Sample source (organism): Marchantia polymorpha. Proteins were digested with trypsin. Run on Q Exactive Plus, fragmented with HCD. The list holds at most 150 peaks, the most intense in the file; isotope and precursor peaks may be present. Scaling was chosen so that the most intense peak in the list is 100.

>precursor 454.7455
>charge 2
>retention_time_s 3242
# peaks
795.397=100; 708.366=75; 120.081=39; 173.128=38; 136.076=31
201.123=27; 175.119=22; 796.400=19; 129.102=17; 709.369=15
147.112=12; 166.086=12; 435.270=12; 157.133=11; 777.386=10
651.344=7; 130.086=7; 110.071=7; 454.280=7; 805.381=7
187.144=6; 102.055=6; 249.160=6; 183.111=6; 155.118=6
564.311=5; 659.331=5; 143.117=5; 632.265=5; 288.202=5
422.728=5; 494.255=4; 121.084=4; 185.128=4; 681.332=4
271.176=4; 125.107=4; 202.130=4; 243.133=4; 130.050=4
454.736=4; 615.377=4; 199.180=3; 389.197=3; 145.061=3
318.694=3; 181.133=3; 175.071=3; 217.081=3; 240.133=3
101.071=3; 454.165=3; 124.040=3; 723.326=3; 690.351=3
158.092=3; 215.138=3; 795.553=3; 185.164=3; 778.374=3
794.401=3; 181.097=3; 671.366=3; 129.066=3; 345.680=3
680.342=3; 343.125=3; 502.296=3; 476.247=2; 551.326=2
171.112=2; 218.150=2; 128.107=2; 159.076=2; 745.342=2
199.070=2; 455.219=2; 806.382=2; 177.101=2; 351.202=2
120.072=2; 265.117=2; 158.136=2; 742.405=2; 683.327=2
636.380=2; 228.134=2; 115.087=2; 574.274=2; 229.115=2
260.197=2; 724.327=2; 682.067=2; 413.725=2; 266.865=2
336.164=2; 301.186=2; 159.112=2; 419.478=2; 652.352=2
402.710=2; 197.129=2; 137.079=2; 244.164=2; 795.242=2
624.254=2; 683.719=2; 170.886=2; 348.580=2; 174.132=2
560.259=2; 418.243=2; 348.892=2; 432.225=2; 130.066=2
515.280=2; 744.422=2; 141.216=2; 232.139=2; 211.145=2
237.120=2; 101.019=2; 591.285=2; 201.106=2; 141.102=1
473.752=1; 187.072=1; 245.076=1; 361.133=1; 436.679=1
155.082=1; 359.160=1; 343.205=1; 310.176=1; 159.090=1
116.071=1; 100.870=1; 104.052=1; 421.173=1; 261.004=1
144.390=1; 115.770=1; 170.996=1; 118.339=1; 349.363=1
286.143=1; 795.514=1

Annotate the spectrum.
102.06: immonium E | 120.08: immonium F | 121.08: immonium F isotope | 145.06: int(SG) | 158.09: y_1-NH3+ | 173.13: a_2+ | 174.13: a_2+ isotope | 175.12: y_1+ | 183.11: b_2-H2O+ | 199.07: int(SE-H2O) | 201.12: b_2+ | 217.08: int(SE) | 240.13: b_3-H2O+ | 271.18: y_2-NH3+ | 288.20: y_2+ | 345.68: y_6-H2O++ | 361.13: int(SGSE) | 389.20: y_7-H2O++ | 418.24: y_3-NH3+ | 421.17: int(GSEF) | 435.27: y_3+ | 564.31: y_4+ | 651.34: y_5+ | 652.35: y_5+ isotope | 690.35: y_6-H2O+ | 708.37: y_6+ | 709.37: y_6+ isotope | 777.39: y_7-H2O+ | 778.37: y_7-NH3+ | 795.40: y_7+ | 796.40: y_7+ isotope

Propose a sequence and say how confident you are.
{"LSGSEFLR": "99%"}

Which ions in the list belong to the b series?
b2.